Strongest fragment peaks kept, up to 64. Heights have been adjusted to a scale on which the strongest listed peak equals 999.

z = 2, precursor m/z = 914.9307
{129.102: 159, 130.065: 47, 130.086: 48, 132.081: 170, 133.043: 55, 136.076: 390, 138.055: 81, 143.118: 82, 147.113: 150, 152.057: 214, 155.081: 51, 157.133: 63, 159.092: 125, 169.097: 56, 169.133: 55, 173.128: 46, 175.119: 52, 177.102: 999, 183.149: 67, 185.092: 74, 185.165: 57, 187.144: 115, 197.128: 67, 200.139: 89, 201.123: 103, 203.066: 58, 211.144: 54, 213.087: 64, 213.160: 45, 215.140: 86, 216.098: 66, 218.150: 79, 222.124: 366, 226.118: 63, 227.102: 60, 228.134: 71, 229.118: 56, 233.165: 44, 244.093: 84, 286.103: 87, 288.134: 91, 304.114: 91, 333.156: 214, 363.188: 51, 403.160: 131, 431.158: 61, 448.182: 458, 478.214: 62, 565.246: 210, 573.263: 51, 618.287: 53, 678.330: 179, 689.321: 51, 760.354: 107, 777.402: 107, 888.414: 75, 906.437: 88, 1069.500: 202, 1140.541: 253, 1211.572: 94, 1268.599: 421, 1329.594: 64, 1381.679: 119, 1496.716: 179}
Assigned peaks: 147.113 [y1]; 363.188 [y3]; 478.214 [y4]; 565.246 [y5]; 678.330 [y6]; 777.402 [y7]; 906.437 [y8]; 1069.500 [y9]; 1140.541 [y10]; 1211.572 [y11]; 1268.599 [y12]; 1381.679 [y13]; 1496.716 [y14]; 333.156 [b2]; 448.182 [b3]; 618.287 [b5]; 689.321 [b6]; 760.354 [b7]; 129.102 [y1-H2O]; 130.086 [y1-NH3]; 431.158 [b3-NH3]; 177.102 [a1]; 173.128 [internal LS-CO]; 185.165 [internal VL-CO]; 201.123 [internal LS]; 203.066 [internal SD]; 213.160 [internal VL]; 216.098 [internal QD-CO]; 229.118 [internal DL]; 244.093 [internal QD]; 136.076 [imm(Y)]
Proposed peptide: (cam)-FQDLGAAYEVLSDSEK 0.65

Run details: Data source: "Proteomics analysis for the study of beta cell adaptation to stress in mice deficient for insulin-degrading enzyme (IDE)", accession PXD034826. Organism: Mus musculus. Sample conditions: strain: NOD; material: pancreatic islets. The proteins underwent trypsin digestion. These spectra were measured on timsTOF. These are deconvoluted peaks, so an ion of higher charge, the precursor included, can appear at its 1+ m/z.